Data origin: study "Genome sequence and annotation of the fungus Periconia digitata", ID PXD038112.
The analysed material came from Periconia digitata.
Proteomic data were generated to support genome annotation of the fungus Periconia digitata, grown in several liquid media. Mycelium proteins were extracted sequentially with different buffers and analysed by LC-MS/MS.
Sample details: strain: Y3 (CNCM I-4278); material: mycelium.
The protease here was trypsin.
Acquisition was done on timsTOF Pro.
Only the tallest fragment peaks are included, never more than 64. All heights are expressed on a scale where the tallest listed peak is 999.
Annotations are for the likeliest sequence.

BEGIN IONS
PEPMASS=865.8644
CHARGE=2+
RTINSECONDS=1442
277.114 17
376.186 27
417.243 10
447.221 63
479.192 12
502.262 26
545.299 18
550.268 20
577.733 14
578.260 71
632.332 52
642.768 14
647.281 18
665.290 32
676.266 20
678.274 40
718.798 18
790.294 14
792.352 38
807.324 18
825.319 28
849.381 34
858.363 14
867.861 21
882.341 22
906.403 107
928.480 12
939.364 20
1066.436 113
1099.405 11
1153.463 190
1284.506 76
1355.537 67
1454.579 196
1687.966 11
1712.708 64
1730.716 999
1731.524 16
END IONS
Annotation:
mz,ion
417.243,y3
545.299,y5
632.332,y6
792.352,y7
849.381,y8
906.403,y9
1066.436,y10
1153.463,y11
1284.506,y12
1355.537,y13
678.274,y13(2+)
277.114,b2
376.186,b3
447.221,b4
578.260,b5
665.290,b6
825.319,b7
882.341,b8
939.364,b9
1099.405,b10
718.798,y14-18(2+)
647.281,b6-18
550.268,a5
1730.716,precursor
Leading candidate: FEVAMSC(+57.02)GGC(+57.02)SGAIER [99%]
Molecular formula: C69H111N21O25S3 | Error: -4.6 ppm | Explained intensity: 82% | Bonds covered: 11 of 15 | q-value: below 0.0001 | Protein: HMA domain-containing protein (PDIGIT_LOCUS11332, A0A9W4ULJ5) | Species: Periconia digitata | Order not shown by the fragments: F1-E2, G12-A13, I14-R16